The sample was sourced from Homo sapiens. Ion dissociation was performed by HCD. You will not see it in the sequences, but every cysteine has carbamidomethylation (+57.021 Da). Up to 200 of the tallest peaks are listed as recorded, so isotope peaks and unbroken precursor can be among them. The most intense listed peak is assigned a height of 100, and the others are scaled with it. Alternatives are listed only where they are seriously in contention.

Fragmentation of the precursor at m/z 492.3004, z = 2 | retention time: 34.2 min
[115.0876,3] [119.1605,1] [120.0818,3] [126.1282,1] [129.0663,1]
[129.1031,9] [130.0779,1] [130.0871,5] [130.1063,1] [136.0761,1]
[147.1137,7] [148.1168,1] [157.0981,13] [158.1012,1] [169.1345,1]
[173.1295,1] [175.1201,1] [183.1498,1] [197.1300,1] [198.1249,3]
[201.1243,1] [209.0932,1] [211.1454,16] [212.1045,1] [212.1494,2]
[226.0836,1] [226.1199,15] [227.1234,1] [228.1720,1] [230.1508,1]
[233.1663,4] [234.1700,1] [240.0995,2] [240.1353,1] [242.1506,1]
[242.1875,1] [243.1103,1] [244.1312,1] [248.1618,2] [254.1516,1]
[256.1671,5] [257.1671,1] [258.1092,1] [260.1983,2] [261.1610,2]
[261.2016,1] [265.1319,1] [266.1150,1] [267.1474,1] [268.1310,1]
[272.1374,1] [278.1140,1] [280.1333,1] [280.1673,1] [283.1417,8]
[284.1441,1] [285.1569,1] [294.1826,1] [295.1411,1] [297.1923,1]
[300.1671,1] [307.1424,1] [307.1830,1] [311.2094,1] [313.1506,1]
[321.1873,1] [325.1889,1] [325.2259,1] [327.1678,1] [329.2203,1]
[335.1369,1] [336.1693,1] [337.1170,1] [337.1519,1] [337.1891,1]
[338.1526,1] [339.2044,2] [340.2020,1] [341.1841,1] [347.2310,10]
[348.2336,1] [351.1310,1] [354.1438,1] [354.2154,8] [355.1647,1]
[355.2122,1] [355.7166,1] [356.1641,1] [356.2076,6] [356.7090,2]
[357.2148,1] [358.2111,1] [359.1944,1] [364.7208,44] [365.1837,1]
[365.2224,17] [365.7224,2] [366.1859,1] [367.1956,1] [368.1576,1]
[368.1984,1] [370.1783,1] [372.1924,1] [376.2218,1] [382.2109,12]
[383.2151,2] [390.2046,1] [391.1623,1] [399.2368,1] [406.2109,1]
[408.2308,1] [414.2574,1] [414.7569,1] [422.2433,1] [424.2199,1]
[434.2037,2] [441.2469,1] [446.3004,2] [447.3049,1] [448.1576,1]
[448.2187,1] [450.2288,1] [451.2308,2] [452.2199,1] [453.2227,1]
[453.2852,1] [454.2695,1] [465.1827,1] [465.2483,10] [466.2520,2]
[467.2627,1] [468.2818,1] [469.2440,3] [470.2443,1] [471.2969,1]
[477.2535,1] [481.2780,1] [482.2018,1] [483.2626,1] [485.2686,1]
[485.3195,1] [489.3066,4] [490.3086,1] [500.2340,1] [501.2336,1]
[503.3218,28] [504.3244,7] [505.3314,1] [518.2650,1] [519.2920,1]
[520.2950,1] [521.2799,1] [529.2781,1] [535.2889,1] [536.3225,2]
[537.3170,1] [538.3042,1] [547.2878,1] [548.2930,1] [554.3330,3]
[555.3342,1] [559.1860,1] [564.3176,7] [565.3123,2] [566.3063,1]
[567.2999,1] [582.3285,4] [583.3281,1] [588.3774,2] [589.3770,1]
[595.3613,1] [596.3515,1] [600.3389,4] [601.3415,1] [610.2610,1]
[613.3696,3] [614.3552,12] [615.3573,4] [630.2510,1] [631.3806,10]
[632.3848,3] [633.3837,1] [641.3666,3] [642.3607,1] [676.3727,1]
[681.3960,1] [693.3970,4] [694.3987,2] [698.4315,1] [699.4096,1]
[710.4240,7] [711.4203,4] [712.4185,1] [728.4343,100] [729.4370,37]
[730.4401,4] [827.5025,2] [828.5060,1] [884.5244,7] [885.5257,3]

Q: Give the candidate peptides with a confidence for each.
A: {"VGVPQGVSLK": "99%"}

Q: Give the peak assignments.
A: 147.1137 y1, 260.1983 y2, 347.2310 y3, 446.3004 y4, 503.3218 y5, 631.3806 y6, 728.4343 y7, 364.7208 y7++, 827.5025 y8, 414.2574 y8++, 884.5244 y9, 157.0981 b2, 256.1671 b3, 481.2780 b5, 538.3042 b6, 130.0871 y1-NH3, 242.1875 y2-H2O, 329.2203 y3-H2O, 613.3696 y6-H2O, 614.3552 y6-NH3, 710.4240 y7-H2O, 356.2076 y7-NH3++, 521.2799 b6-NH3, 129.1031 a2, 228.1720 a3, 453.2852 a5, 169.1345 int(VP-CO), 173.1295 int(SL-CO), 197.1300 int(VP), 198.1249 int(PQ-CO), 201.1243 int(SL), 226.1199 int(PQ), 244.1312 int(GVS), 254.1516 int(GVP), 283.1417 int(PQG), 285.1569 int(QGV), 325.1889 int(VPQ), 357.2148 int(GVSL), 372.1924 int(QGVS), 382.2109 int(GVPQ), 469.2440 int(PQGVS), 582.3285 int(PQGVSL), 130.1063 a2 13C, 148.1168 y1 13C, 158.1012 b2 13C, 227.1234 int(PQ) 13C, 261.2016 y2 13C, 284.1441 int(PQG) 13C, 348.2336 y3 13C, 356.7090 y7-NH3++ 13C, 365.2224 y7++ 13C, 365.7224 y7++ 13C2, 383.2151 int(GVPQ) 13C, 414.7569 y8++ 13C, 447.3049 y4 13C, 470.2443 int(PQGVS) 13C, 504.3244 y5 13C, 505.3314 y5 13C2, 583.3281 int(PQGVSL) 13C, 615.3573 y6-NH3 13C, 632.3848 y6 13C, 633.3837 y6 13C2, 729.4370 y7 13C, 730.4401 y7 13C2, 828.5060 y8 13C, 885.5257 y9 13C

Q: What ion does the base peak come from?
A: At m/z 728.4343 the ion is y7, which denotes the last 7 residues (PQGVSLK), charge 1+.

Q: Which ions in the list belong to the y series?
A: y1, y2, y3, y4, y5, y6, y7, y8 and y9.

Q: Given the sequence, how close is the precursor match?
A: Expected m/z 492.2978; deviation +5.2 ppm.

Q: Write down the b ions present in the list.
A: b2, b3, b5 and b6.